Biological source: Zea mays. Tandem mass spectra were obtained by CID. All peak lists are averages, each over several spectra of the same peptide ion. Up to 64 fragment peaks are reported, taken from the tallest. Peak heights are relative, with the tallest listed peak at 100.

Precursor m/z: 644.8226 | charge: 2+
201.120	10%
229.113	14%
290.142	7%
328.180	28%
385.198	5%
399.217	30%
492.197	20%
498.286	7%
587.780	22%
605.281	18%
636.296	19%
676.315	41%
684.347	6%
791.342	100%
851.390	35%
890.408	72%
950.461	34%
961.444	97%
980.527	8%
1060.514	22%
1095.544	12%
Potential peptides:
* DLVAVDALSDDR [99%]
PTMs: none
Calculated monoisotopic mass: 1287.6307 Da
Bonds covered: 8 of 11
Stretches of unproven order: D1-L2, S9-D10, D11-R12
Explained peaks: 201.120 a2+, 229.113 b2+, 290.142 y2+, 328.180 b3+, 385.198 internal-VAVD, 399.217 b4+, 492.197 y4+, 498.286 b5+, 605.281 y5+, 636.296 precursor-NH3++, 676.315 y6+, 684.347 b7+, 791.342 y7+, 890.408 y8+, 961.444 y9+, 1060.514 y10+